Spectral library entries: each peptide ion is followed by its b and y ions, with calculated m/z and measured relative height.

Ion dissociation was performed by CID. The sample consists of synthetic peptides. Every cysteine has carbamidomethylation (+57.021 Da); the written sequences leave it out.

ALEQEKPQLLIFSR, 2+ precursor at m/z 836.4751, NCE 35
262.15 [1] [y2]
314.17 [1] [b3]
409.22 [6] [y3]
442.23 [2] [b4]
487.30 [1] [y8(2+)]
519.28 [1] [b9(2+)]
522.30 [6] [y4]
551.34 [3] [y9(2+)]
571.27 [8] [b5]
615.86 [1] [y10(2+)]
632.37 [1] [b11(2+)]
635.39 [6] [y5]
679.89 [4] [y11(2+)]
699.37 [2] [b6]
744.41 [6] [y12(2+)]
748.47 [4] [y6]
749.42 [1] [b13(2+)]
796.42 [1] [b7]
800.96 [3] [y13(2+)]
876.53 [2] [y7]
924.48 [1] [b8]
973.58 [100] [y8]
1037.56 [2] [b9]
1101.68 [20] [y9]
1150.65 [4] [b10]
1230.72 [8] [y10]
1263.73 [5] [b11]
1358.78 [2] [y11]
1410.80 [1] [b12]
1487.82 [1] [y12]
1497.83 [1] [b13]
1600.91 [1] [y13]

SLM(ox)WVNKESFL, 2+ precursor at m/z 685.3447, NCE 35
201.12 [1] [b2]
279.17 [30] [y2]
312.17 [1] [y5(2+)]
348.16 [8] [b3]
366.20 [8] [y3]
369.20 [1] [y6(2+)]
418.73 [1] [y7(2+)]
495.24 [6] [y4]
502.75 [4] [b8(2+)]
534.24 [8] [b4]
546.26 [29] [b9(2+)]
585.29 [33] [y9(2+)]
619.80 [100] [b10(2+)]
623.34 [9] [y5]
633.31 [30] [b5]
641.83 [5] [y10(2+)]
737.38 [37] [y6]
747.35 [7] [b6]
836.45 [15] [y7]
875.44 [9] [b7]
1004.49 [25] [b8]
1022.53 [24] [y8]
1091.52 [54] [b9]
1169.57 [3] [y9]
1238.59 [9] [b10]

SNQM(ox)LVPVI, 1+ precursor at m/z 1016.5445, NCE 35
328.22 [1] [y3]
330.14 [1] [b3]
427.29 [1] [y4]
477.18 [2] [b4]
540.38 [1] [y5]
590.26 [8] [b5]
687.41 [1] [y6]
689.33 [100] [b6]
786.38 [1] [b7]
815.47 [1] [y7]
885.45 [10] [b8]

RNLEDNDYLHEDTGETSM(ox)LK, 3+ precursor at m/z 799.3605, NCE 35
247.64 [1] [y4(2+)]
257.14 [1] [b4(2+)]
260.20 [3] [y2]
271.15 [1] [b2]
298.16 [2] [y5(2+)]
314.66 [2] [b5(2+)]
362.68 [1] [y6(2+)]
384.24 [3] [b3]
391.19 [1] [y7(2+)]
407.23 [3] [y3]
429.19 [3] [b7(2+)]
494.26 [4] [y4]
513.28 [7] [b4]
563.75 [1] [y10(2+)]
567.26 [3] [b9(2+)]
595.31 [11] [y5]
628.30 [23] [b5]
632.28 [33] [y11(2+)]
635.79 [22] [b10(2+)]
688.82 [5] [y12(2+)]
700.32 [38] [b11(2+)]
724.35 [7] [y6]
742.35 [22] [b6]
757.83 [26] [b12(2+)]
770.35 [23] [y13(2+)]
781.38 [100] [y7]
808.35 [3] [b13(2+)]
836.86 [6] [b14(2+)]
857.37 [30] [b7]
882.42 [11] [y8]
884.89 [10] [y15(2+)]
942.40 [6] [y16(2+)]
951.91 [5] [b16(2+)]
995.42 [13] [b17(2+)]
997.45 [26] [y9]
1006.92 [1] [y17(2+)]
1020.44 [17] [b8]
1063.47 [6] [y18(2+)]
1068.94 [7] [b18(2+)]
1120.49 [3] [y19(2+)]
1125.48 [19] [b19(2+)]
1126.49 [30] [y10]
1133.52 [43] [b9]
1263.55 [9] [y11]
1270.58 [2] [b10]
1376.64 [1] [y12]
1399.62 [1] [b11]
1514.65 [1] [b12]

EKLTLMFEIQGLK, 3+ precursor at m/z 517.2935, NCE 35
147.11 [2] [y1]
159.11 [1] [y3(2+)]
186.12 [1] [b3(2+)]
223.14 [2] [y4(2+)]
258.14 [4] [b2]
260.20 [7] [y2]
279.68 [12] [y5(2+)]
293.18 [2] [b5(2+)]
317.22 [29] [y3]
344.21 [12] [y6(2+)]
358.70 [10] [b6(2+)]
371.23 [8] [b3]
417.74 [100] [y7(2+)]
432.24 [15] [b7(2+)]
445.28 [24] [y4]
472.28 [8] [b4]
483.26 [33] [y8(2+)]
496.76 [25] [b8(2+)]
539.80 [8] [y9(2+)]
553.30 [10] [b9(2+)]
558.36 [48] [y5]
585.36 [13] [b5]
590.33 [3] [y10(2+)]
617.33 [21] [b10(2+)]
645.84 [17] [b11(2+)]
646.87 [10] [y11(2+)]
687.40 [46] [y6]
702.38 [42] [b12(2+)]
716.40 [21] [b6]
834.47 [43] [y7]
863.47 [5] [b7]
965.51 [1] [y8]
992.51 [3] [b8]
1105.60 [1] [b9]
1290.68 [1] [b11]